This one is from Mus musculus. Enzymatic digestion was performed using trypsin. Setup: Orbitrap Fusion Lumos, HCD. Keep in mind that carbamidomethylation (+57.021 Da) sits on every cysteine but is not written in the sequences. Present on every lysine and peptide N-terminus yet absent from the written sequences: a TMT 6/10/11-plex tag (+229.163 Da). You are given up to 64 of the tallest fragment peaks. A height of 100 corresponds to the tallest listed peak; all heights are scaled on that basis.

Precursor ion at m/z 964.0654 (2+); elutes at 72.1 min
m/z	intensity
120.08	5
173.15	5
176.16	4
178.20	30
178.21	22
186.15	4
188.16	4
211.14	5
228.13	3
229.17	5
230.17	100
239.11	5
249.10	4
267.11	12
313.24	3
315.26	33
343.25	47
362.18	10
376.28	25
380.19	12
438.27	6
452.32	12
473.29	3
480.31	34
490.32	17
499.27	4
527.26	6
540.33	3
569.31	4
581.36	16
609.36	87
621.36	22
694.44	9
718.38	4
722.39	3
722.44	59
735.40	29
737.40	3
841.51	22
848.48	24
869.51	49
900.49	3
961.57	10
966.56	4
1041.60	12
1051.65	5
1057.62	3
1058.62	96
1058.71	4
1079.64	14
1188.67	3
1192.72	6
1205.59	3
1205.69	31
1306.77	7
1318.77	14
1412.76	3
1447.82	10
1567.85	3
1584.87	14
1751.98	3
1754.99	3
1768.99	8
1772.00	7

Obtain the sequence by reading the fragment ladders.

The 2+ precursor ion, m/z 964.0654, has neutral mass 1926.116 Da.

From a start of water plus a proton (19.018), the y ions read from the C-terminal end:
y1 376.28: +357.26 = K(+229.16)
y2 490.32: +114.04 = N
y3 621.36: +131.04 = M
y4 735.40: +114.04 = N
y5 848.48: +113.08 = L/I
y6 961.57: +113.09 = L/I
y7 1058.62: +97.05 = P
y8 1205.69: +147.07 = F
y9 1318.77: +113.08 = L/I
y10 1447.82: +129.05 = E
y11 1584.87: +137.05 = H
Last y ion to MH+: 342.25 = L/I with the terminal +229.16

The b series is read from the N-terminus and starts from a proton (1.007):
b1 343.25: +342.24 = L/I with the terminal +229.16
b2 480.31: +137.06 = H
b3 609.36: +129.05 = E
b4 722.44: +113.08 = L/I
b5 869.51: +147.07 = F
b6 966.56: +97.05 = P
b7 1079.64: +113.08 = L/I
b8 1192.72: +113.08 = L/I
b9 1306.77: +114.05 = N
Delta (MH+ - H2O - last b): 602.34 = residues left unassigned

The peptide comes out as IHELFPLLNMNK, calculated mass 1926.117 Da. These steps cannot tell L from I.

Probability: 0.99
Marked peaks: 376.28 y1 | 490.32 y2 | 621.36 y3 | 735.40 y4 | 848.48 y5 | 961.57 y6 | 1058.62 y7 | 1205.69 y8 | 1318.77 y9 | 1447.82 y10 | 1584.87 y11 | 343.25 b1 | 480.31 b2 | 609.36 b3 | 722.44 b4 | 869.51 b5 | 966.56 b6 | 1079.64 b7 | 540.33 b7^2+ | 1192.72 b8 | 1306.77 b9 | 473.29 y2-NH3 | 718.38 y4-NH3 | 1041.60 y7-NH3 | 1188.67 y8-NH3 | 1567.85 y11-NH3 | 315.26 a1 | 452.32 a2 | 581.36 a3 | 694.44 a4 | 841.51 a5 | 1051.65 a7 | 211.14 int. PL | 228.13 int. LN | 239.11 int. HE-CO | 249.10 int. HE-H2O | 267.11 int. HE | 362.18 int. HEL-H2O | 380.19 int. HEL | 438.27 int. PLLN | 527.26 int. HELF | 569.31 int. PLLNM | 120.08 immonium F | 230.17 cleaved tag